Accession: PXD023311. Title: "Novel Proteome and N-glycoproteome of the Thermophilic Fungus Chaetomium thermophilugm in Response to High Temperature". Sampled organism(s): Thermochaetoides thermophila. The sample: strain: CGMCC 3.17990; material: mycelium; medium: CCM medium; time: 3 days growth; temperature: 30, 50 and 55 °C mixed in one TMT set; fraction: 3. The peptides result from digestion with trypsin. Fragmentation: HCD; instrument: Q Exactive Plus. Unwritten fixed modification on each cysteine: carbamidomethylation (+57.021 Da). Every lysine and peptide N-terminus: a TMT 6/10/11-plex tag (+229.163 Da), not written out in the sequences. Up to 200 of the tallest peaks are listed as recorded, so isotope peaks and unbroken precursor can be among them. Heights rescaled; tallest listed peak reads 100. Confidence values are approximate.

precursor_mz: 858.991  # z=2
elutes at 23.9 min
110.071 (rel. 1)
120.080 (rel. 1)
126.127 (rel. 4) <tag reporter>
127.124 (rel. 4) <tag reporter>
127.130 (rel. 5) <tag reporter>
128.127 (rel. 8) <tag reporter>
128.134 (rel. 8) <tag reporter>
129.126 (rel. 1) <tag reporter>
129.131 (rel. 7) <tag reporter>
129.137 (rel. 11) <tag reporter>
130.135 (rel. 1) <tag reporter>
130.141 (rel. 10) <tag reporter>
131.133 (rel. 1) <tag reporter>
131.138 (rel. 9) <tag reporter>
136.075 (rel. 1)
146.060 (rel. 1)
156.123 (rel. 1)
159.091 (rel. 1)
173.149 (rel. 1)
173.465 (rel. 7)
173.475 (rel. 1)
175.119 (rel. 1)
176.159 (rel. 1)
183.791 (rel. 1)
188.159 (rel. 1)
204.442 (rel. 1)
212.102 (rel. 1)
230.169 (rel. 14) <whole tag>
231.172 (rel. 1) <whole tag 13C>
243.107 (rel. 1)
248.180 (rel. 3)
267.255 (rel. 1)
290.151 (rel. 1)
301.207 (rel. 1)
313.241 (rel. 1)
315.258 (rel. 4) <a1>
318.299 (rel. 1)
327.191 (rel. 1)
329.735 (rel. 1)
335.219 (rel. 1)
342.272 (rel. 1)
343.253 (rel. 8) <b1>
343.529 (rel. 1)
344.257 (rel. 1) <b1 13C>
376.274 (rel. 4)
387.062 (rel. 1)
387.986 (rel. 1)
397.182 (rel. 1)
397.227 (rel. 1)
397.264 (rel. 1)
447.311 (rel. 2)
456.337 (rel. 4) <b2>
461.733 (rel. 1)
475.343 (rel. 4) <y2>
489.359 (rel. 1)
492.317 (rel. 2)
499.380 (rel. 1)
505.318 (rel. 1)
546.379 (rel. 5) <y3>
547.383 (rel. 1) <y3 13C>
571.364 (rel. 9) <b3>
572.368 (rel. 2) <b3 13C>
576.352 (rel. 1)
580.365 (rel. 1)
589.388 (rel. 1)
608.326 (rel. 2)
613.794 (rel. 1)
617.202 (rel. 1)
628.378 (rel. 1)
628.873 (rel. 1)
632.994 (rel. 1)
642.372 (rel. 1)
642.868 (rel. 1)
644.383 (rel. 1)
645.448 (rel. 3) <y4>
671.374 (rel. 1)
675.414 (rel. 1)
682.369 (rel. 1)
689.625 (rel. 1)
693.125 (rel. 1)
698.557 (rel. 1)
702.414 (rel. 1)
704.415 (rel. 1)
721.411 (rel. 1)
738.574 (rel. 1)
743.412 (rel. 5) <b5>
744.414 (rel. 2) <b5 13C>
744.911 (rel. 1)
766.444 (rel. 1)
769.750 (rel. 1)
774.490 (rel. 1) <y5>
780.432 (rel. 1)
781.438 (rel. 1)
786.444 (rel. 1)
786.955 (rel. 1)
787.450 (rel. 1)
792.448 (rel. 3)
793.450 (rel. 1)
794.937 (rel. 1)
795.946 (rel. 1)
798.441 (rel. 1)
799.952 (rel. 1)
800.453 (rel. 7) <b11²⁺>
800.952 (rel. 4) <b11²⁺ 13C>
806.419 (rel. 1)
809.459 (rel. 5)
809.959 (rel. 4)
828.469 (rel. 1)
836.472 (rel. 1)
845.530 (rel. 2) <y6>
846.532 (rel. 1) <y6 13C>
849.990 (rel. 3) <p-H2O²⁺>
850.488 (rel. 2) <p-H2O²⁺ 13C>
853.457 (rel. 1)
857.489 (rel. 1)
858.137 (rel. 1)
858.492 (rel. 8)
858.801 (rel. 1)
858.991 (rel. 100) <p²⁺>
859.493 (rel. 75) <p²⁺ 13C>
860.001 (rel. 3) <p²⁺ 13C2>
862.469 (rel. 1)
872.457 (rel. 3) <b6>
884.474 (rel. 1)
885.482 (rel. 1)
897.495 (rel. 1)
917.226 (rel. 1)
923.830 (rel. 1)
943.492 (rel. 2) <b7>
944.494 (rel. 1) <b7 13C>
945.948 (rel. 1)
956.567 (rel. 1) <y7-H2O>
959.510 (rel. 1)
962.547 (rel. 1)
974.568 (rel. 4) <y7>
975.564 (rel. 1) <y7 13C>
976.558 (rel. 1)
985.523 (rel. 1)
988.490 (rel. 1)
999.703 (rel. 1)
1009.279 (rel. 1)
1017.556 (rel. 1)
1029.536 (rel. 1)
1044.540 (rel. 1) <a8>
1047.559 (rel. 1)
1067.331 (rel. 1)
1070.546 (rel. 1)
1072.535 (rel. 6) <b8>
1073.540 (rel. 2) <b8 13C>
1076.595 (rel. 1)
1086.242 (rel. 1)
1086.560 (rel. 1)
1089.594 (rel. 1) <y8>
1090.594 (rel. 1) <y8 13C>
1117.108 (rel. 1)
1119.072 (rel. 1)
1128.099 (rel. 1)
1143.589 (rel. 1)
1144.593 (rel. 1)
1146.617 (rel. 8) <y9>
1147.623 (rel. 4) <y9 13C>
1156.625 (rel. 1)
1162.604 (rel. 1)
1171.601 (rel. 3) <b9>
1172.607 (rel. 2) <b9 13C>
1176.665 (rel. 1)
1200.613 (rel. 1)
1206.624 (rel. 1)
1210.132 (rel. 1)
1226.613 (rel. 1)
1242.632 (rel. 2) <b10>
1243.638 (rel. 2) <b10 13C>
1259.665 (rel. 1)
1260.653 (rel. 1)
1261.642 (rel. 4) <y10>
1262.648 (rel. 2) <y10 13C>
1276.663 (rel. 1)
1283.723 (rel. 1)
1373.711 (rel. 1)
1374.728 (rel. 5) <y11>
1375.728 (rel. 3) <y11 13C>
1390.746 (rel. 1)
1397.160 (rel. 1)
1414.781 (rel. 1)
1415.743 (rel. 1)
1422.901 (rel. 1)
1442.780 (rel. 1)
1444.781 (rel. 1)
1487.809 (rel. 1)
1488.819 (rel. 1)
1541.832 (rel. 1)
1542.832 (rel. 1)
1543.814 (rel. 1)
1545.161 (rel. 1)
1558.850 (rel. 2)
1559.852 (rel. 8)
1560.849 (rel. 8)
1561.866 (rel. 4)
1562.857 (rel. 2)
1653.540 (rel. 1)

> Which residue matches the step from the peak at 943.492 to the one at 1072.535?
The two peaks differ by 129.043; this matches glutamate (E), residue mass 129.043.

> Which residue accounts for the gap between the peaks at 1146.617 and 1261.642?
The match is aspartate (D): gap 115.025, residue mass 115.027.

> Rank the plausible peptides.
{"IIDGDEAEVAKV": "99%"}

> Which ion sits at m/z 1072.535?
The ion b8 gives the peak at m/z 1072.535; it corresponds to the first 8 residues (IIDGDEAE), charge 1+.

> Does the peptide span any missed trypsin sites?
1 (after K11).